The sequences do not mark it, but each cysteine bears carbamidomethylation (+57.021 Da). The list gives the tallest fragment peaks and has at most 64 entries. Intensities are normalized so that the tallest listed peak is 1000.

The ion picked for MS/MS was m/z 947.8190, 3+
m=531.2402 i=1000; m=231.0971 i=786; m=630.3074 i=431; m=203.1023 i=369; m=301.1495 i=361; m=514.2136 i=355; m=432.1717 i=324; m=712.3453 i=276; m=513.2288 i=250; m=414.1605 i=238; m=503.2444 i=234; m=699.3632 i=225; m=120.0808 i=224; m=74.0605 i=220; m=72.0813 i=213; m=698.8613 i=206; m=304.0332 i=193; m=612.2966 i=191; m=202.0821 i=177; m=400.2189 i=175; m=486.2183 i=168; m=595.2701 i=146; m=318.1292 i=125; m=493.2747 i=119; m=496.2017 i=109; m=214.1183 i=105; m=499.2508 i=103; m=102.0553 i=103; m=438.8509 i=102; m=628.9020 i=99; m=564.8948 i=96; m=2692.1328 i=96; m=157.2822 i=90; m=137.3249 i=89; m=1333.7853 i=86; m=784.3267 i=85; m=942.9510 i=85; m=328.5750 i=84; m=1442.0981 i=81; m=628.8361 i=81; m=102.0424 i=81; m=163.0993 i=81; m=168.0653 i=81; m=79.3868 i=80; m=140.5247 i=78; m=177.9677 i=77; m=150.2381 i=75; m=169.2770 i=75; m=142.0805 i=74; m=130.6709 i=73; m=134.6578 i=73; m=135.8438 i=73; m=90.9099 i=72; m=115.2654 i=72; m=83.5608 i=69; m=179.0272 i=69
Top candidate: TESNVVVENGVVFAPGDPTIHSVQFAK (very likely, 90%)
Mass error: +0.2 ppm; Matched intensity: 69%; Cleavages seen: 8 of 26; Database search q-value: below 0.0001; Protein: Catalase (CNAG_04981, J9VLB9); Location: 667-693; Observed mass: 2840.435 Da; Order taken from the database: T1-E2, V7-A14, P15-V23, Q24-A26
Annotation:
531.2402  b5
231.0971  b2
630.3074  b6
203.1023  a2
301.1495  internal SNV
514.2136  b5-17
432.1717  b4
712.3453  b7-17
513.2288  b5-18
414.1605  b4-18
503.2444  a5
699.3632  y13^2+ isotope
120.0808  imm(F)
74.0605  y1^2+
72.0813  imm(V)
698.8613  y13^2+
612.2966  b6-18
202.0821  internal SN
400.2189  internal SNVV
318.1292  b3
493.2747  y4
214.1183  internal NV
102.0553  imm(E)

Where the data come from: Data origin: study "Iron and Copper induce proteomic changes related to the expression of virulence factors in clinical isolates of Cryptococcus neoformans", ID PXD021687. The sample was sourced from Cryptococcus neoformans VNI. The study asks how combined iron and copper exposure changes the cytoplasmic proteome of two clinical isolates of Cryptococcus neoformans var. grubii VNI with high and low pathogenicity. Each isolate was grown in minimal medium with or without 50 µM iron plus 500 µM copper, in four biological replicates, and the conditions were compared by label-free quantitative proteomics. Conditions of this sample: strain: clinical isolate 2807 (VNI); material: cytoplasmic protein extract of yeast cells; medium: minimal medium. Peptides were generated by digestion with trypsin. Measured on Q Exactive HF.